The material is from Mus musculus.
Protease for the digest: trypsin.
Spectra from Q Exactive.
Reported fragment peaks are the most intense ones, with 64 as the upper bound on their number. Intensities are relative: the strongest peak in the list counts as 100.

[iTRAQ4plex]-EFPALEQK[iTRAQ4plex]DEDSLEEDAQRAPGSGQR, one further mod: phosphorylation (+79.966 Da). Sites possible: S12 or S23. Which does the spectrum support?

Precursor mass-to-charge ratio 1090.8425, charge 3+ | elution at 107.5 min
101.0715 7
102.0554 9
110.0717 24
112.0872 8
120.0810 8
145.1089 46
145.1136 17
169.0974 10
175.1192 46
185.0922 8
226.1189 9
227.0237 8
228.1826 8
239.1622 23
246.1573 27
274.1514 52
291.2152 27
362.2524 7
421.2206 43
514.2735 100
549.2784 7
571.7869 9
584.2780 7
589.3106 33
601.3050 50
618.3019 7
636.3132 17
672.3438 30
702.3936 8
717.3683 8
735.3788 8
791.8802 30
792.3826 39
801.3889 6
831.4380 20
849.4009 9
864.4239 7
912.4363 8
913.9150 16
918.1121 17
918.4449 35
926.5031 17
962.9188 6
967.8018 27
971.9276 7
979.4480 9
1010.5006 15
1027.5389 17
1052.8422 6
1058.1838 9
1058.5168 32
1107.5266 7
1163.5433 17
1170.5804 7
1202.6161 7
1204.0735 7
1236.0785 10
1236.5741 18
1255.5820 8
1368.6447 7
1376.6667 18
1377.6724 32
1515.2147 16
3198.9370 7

S12 fits y(10)^2+ at 514.2735, y(6) at 601.3050 and y(7) at 672.3438; the alternative, S23, fails to. The site turns out to be S12: [iTRAQ4plex]-EFPALEQK[iTRAQ4plex]DEDS[Phospho]LEEDAQRAPGSGQR.

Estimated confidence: 99%
Interpreted peaks: 101.0715 = Q immonium, 102.0554 = E immonium, 112.0872 = R-NH3 immonium, 120.0810 = F immonium, 145.1089 = whole tag, 169.0974 = PA internal, 175.1192 = y(1), 226.1189 = APG internal, 246.1573 = a(1), 274.1514 = b(1), 421.2206 = b(2), 514.2735 = y(10)^2+, 571.7869 = y(11)^2+, 584.2780 = y(6)-NH3, 589.3106 = b(4), 601.3050 = y(6), 636.3132 = y(12)^2+, 672.3438 = y(7), 702.3936 = b(5), 791.8802 = y(15)-H3PO4^2+, 792.3826 = y(15)-H3PO4^2+ iso1, 831.4380 = b(6), 849.4009 = y(16)-H3PO4^2+, 913.9150 = y(17)-H3PO4^2+, 1027.5389 = y(10), 1058.1838 = precursor-H3PO4^3+, 1058.5168 = precursor-H3PO4^3+ iso1, 1107.5266 = y(19)-H3PO4^2+, 1236.0785 = y(21)-H3PO4^2+, 1236.5741 = y(21)-H3PO4^2+ iso1, 1376.6667 = y(24)-H3PO4^2+